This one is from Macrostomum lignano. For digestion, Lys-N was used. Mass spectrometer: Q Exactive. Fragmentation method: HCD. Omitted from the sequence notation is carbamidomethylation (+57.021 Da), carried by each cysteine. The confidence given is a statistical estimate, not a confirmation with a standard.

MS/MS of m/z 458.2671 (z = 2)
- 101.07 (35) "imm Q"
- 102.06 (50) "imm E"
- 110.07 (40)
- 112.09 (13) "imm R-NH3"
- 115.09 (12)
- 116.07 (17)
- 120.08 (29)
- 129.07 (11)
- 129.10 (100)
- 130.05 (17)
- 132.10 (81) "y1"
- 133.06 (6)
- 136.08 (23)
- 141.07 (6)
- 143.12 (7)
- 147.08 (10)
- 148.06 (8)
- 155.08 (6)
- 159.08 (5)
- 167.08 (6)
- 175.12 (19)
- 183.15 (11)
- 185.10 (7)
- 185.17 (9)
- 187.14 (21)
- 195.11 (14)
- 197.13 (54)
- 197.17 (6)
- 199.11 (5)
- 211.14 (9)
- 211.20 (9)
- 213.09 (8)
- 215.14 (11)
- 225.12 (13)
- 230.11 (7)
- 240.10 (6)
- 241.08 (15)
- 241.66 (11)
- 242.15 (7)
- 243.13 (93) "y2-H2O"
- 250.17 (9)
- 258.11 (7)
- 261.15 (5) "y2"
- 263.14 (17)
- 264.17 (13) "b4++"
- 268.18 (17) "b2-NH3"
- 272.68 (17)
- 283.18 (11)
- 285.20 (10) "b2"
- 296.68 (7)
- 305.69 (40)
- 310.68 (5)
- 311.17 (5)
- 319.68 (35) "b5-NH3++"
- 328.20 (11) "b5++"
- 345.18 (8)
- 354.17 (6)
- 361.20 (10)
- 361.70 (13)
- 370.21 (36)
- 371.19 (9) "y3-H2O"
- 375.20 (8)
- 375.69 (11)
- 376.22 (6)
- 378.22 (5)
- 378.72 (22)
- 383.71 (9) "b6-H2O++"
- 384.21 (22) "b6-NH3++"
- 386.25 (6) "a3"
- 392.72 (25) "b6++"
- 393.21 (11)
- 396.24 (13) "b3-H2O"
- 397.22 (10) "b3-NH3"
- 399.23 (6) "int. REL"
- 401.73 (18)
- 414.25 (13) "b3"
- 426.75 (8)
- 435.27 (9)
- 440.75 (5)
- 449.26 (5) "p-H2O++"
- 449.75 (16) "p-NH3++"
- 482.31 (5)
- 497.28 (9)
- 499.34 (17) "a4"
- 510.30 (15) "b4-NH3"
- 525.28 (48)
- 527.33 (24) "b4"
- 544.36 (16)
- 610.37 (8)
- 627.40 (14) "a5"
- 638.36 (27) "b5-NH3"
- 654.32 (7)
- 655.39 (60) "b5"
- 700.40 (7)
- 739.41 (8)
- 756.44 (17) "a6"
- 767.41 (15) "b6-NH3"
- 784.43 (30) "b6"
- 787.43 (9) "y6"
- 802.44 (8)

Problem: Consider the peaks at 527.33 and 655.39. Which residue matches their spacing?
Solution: The separation is 128.06, consistent with glutamine (Q) at residue mass 128.06.

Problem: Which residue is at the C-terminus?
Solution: The residue is leucine or isoleucine (L/I).

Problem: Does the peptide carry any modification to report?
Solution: No, nothing to report.

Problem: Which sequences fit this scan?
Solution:
1. KRELQEL [very strong, 99%]

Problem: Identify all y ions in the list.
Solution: y1, y2 and y6.

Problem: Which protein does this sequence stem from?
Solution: Rootletin (A0A1I8IN59), residues 1376 to 1382 (not unique: other genes encoding it, 5).

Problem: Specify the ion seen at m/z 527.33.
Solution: The signal at m/z 527.33 is annotated b4: the first 4 residues (KREL), charge 1+.